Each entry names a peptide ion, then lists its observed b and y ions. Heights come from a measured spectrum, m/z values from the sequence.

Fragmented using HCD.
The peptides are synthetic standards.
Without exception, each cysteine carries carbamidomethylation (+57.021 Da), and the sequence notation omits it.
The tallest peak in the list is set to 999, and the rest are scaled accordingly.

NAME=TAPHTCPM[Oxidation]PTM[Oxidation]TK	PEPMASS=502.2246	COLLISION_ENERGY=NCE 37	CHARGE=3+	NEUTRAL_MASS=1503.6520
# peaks
147.113 (111) y1+
173.092 (477) b2+
248.160 (144) y2+
334.645 (89) b6++
383.171 (89) b7++
395.196 (166) y3+
407.204 (67) b4+
419.196 (78) y7++
508.251 (44) b5+
593.296 (999) y5+
618.265 (55) y10++
666.791 (67) y11++
668.282 (344) b6+
702.309 (33) y12++
837.384 (89) y7+
997.415 (22) y8+
1098.463 (44) y9+

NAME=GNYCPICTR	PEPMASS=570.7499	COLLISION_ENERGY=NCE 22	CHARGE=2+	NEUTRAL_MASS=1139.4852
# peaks
172.072 (90) b2+
175.119 (20) y1+
276.167 (30) y2+
323.671 (10) y5++
335.135 (240) b3+
403.686 (100) y6++
436.197 (90) y3+
485.218 (240) y7++
495.166 (200) b4+
542.239 (10) y8++
549.281 (20) y4+
646.334 (999) y5+
705.302 (30) b6+
806.365 (300) y6+
865.333 (10) b7+
969.428 (70) y7+

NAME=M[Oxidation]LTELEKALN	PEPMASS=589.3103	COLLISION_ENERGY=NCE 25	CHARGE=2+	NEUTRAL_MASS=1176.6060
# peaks
133.061 (949) y1+
246.145 (260) y2+
261.127 (939) b2+
317.182 (40) y3+
362.174 (320) b3+
431.223 (50) b7++
445.277 (210) y4+
459.251 (60) y8++
466.742 (430) b8++
491.217 (150) b4+
523.284 (210) b9++
574.320 (340) y5+
604.301 (140) b5+
687.404 (350) y6+
733.344 (130) b6+
816.446 (390) y7+
861.439 (80) b7+
917.494 (999) y8+
932.476 (539) b8+
1030.578 (70) y9+
1045.560 (569) b9+

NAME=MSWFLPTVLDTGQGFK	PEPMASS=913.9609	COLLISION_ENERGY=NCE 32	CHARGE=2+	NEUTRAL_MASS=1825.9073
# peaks
147.113 (30) y1+
219.080 (30) b2+
294.181 (20) y2+
351.203 (40) y3+
405.159 (230) b3+
479.261 (30) y4+
536.283 (100) y5+
552.228 (100) b4+
581.809 (50) y11++
637.330 (260) y6+
665.312 (20) b5+
752.357 (130) y7+
865.441 (160) y8+
964.510 (60) y9+
1065.557 (40) y10+
1162.610 (999) y11+
1275.694 (130) y12+
1422.763 (50) y13+

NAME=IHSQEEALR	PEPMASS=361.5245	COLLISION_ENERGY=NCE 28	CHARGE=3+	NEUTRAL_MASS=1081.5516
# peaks
144.605 (10) y2++
175.119 (390) y1+
180.124 (40) y3++
233.624 (20) b4++
251.150 (420) b2+
288.203 (500) y2+
298.145 (30) b5++
338.182 (140) b3+
359.240 (999) y3+
466.241 (180) b4+
485.241 (20) y8++
488.283 (400) y4+
595.283 (200) b5+
617.325 (50) y5+
724.326 (40) b6+

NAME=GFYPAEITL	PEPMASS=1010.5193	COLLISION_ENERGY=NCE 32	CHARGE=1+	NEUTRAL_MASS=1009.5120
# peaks
132.102 (10) y1+
205.097 (150) b2+
233.150 (260) y2+
346.234 (50) y3+
368.160 (330) b3+
465.213 (160) b4+
475.276 (50) y4+
536.250 (140) b5+
643.366 (999) y6+
665.293 (559) b6+
778.377 (170) b7+
806.429 (200) y7+
879.425 (50) b8+

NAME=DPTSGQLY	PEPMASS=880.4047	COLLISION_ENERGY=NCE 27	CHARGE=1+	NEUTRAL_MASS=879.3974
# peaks
182.081 (90) y1+
213.087 (90) b2+
295.165 (130) y2+
314.135 (280) b3+
401.167 (190) b4+
423.224 (70) y3+
458.188 (180) b5+
480.245 (20) y4+
567.277 (60) y5+
586.247 (999) b6+
668.325 (20) y6+
699.331 (699) b7+
765.378 (40) y7+

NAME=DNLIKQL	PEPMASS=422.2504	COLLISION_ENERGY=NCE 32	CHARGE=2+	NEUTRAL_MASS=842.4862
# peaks
132.102 (210) y1+
230.077 (999) b2+
260.160 (230) y2+
343.161 (230) b3+
388.255 (450) y3+
456.245 (40) b4+
501.340 (210) y4+
584.340 (30) b5+
614.424 (70) y5+
712.399 (70) b6+

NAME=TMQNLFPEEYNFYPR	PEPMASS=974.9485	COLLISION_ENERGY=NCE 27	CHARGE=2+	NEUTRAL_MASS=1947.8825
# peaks
233.095 (30) b2+
272.172 (80) y2+
361.154 (40) b3+
435.235 (50) y3+
475.197 (70) b4+
582.303 (20) y4+
588.281 (160) b5+
607.777 (20) y9++
681.312 (20) y10++
696.346 (20) y5+
735.349 (30) b6+
859.410 (40) y6+
988.452 (50) y7+
1117.495 (20) y8+
1214.548 (999) y9+
1361.616 (350) y10+
1474.700 (50) y11+
1588.743 (60) y12+

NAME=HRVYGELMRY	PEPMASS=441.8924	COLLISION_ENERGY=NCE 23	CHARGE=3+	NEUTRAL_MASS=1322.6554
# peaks
147.587 (60) b2++
182.081 (240) y1+
197.121 (80) b3++
278.653 (280) b4++
291.657 (180) y4++
294.167 (80) b2+
307.164 (220) b5++
338.182 (140) y2+
371.685 (999) b6++
393.236 (70) b3+
428.227 (519) b7++
469.223 (879) y3+
493.747 (40) b8++
556.299 (90) b4+
571.798 (60) b9++
582.307 (789) y4+
593.805 (490) y9++
613.320 (130) b5+
711.349 (160) y5+
742.363 (360) b6+
768.371 (370) y6+
855.447 (40) b7+
931.434 (70) y7+
1030.503 (50) y8+

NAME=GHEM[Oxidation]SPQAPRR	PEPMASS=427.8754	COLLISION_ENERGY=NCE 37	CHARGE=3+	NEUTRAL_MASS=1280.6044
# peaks
175.119 (629) y1+
195.088 (999) b2+
214.640 (40) y3++
250.159 (40) y4++
314.188 (30) y5++
324.130 (140) b3+
362.714 (759) y6++
406.230 (360) y7++
428.273 (140) y3+
499.310 (40) y4+
558.198 (40) b5+
724.421 (50) y6+